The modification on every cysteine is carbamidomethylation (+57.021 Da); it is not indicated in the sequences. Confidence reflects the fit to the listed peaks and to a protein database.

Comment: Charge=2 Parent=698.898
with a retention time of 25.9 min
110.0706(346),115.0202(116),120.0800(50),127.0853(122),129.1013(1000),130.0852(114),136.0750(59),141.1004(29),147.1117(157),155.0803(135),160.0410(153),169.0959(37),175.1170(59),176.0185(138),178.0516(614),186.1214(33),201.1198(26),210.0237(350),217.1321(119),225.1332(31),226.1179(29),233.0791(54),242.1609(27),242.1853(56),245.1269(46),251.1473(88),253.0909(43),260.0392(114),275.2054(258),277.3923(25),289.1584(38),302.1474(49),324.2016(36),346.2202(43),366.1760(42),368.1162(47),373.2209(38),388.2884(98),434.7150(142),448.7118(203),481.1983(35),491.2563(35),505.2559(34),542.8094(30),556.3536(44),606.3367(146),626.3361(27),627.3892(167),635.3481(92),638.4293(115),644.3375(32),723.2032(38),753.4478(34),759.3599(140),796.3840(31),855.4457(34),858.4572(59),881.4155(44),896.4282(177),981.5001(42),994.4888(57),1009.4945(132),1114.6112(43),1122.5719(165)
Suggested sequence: KGPFVDDHLIKK [confident]
Modifications: none; Formula: C65H105N17O17; Calculated monoisotopic mass: 1395.7874 Da; Share of listed intensity explained: 51%; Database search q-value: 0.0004; Protein: Small ribosomal subunit protein uS19 (rpsS, Q9L0D6); Position in protein: 7-18; Protein's organism: Streptomyces coelicolor; Neutral mass: 1395.781 Da; Stretches of unproven order: K1-G2, F4-D6
Ions assigned:
110.0706(346) = H immonium,115.0202(116) = unassigned,120.0800(50) = F immonium,127.0853(122) = unassigned,129.1013(1000) = y1-H2O,130.0852(114) = y1-NH3,136.0750(59) = unassigned,141.1004(29) = unassigned,147.1117(157) = y1,155.0803(135) = unassigned,160.0410(153) = unassigned,169.0959(37) = b2-NH3,175.1170(59) = unassigned,176.0185(138) = unassigned,178.0516(614) = unassigned,186.1214(33) = b2,201.1198(26) = unassigned,210.0237(350) = unassigned,217.1321(119) = unassigned,225.1332(31) = unassigned,226.1179(29) = unassigned,233.0791(54) = unassigned,242.1609(27) = unassigned,242.1853(56) = unassigned,245.1269(46) = unassigned,251.1473(88) = unassigned,253.0909(43) = unassigned,260.0392(114) = unassigned,275.2054(258) = y2,277.3923(25) = unassigned,289.1584(38) = unassigned,302.1474(49) = int GPF,324.2016(36) = unassigned,346.2202(43) = unassigned,366.1760(42) = int DHL,368.1162(47) = int DDH,373.2209(38) = unassigned,388.2884(98) = y3,434.7150(142) = unassigned,448.7118(203) = b8++,481.1983(35) = int DDHL,491.2563(35) = unassigned,505.2559(34) = b9++,542.8094(30) = unassigned,556.3536(44) = unassigned,606.3367(146) = y10++,626.3361(27) = unassigned,627.3892(167) = unassigned,635.3481(92) = unassigned,638.4293(115) = y5,644.3375(32) = b6,723.2032(38) = unassigned,753.4478(34) = y6,759.3599(140) = b7,796.3840(31) = unassigned,855.4457(34) = unassigned,858.4572(59) = unassigned,881.4155(44) = unassigned,896.4282(177) = b8,981.5001(42) = a9,994.4888(57) = unassigned,1009.4945(132) = b9,1114.6112(43) = y9,1122.5719(165) = b10

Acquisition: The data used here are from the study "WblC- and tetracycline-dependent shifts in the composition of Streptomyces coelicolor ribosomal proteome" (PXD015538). Species of origin: Streptomyces coelicolor A3(2). Sample details: strain: A3(2); material: 70S ribosome fraction; genotype: wblC deletion mutant; treatment: tetracycline; dose: 0.25 µg/ml; time: 2 h. Protease: trypsin. The measurements used Q Exactive as the mass spectrometer and HCD for fragmentation.